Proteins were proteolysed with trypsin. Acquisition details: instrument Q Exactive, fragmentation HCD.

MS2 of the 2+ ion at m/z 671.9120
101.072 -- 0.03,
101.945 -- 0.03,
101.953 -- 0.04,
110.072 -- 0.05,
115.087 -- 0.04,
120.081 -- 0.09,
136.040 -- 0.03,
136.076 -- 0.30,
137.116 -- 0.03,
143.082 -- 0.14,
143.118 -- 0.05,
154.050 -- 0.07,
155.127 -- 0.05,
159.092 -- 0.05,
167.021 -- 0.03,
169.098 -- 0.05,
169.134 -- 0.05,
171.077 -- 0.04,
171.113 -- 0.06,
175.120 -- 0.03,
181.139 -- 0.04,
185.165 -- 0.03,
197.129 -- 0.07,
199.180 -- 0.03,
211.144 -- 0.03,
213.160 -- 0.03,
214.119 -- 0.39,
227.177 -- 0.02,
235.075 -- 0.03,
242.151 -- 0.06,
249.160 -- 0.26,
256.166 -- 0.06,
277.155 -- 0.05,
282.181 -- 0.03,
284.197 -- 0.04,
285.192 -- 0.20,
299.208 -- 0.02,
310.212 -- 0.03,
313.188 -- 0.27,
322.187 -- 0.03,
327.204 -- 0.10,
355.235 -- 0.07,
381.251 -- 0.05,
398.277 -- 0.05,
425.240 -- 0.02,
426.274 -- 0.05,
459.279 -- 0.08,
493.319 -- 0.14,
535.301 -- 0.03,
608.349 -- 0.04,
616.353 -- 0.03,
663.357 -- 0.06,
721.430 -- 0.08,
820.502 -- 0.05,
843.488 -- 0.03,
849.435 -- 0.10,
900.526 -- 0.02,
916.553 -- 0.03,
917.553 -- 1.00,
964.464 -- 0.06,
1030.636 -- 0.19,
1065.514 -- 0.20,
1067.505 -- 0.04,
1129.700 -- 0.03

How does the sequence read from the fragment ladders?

Precursor record: m/z 671.9120 | charge 2+ | neutral mass 1341.809 Da.

The y ladder begins at 19.018 (water plus a proton) and is read from the C-terminus:
y1 181.139: +162.121 = R(+6.02)
y? 493.319: +312.180 = a gap that this step does not resolve
y? 608.349: +115.030 = D
y? 721.430: +113.081 = L/I
y? 820.502: +99.072 = V
y? 917.553: +97.051 = P
y? 1030.636: +113.083 = L/I
y? 1129.700: +99.064 = V
From the last y ion to the whole peptide (MH+): 213.12 = possibly G + R, or N + V

b ladder, read from the N-terminal end, beginning with a proton (1.007):
b2 143.082: +142.075 = a gap consistent with A + A
b3 214.119: +71.037 = A
b4 313.188: +99.069 = V
b5 426.274: +113.086 = L/I

These steps get as far as (142.075 Da)AVLPVLD(312.180 Da)R(+6.02), leaving the gaps open. Leu and Ile weigh the same, so both are written L.

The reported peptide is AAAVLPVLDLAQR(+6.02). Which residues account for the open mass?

142.075: AA, 142.074 by calculation
312.180: LAQ, 312.180 by calculation
Its calculated mass is 1341.808 Da, and the precursor gives 1341.809.

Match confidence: 0.99
Marked peaks:
917.553 y(8)
214.119 b(3)
313.188 b(4)
285.192 a(4)
1030.636 y(9)
143.082 b(2)
493.319 y(4)
721.430 y(6)
459.279 y(8)++
355.235 int(AAVL)
197.129 int(PV)
171.113 int(AV)
242.151 int(AAV)
143.118 int(AV-CO)
169.134 int(PV-CO)
381.251 int(AVLP)
398.277 a(5)
820.502 y(7)
426.274 b(5)
608.349 y(5)
181.139 y(1)
284.197 int(AVL)
115.087 a(2)
185.165 int(VL-CO)
1129.700 y(10)
211.144 int(LP)
213.160 int(VL)
310.212 int(VLP)
101.072 immonium Q
900.526 y(8)-NH3
425.240 int(PVLD)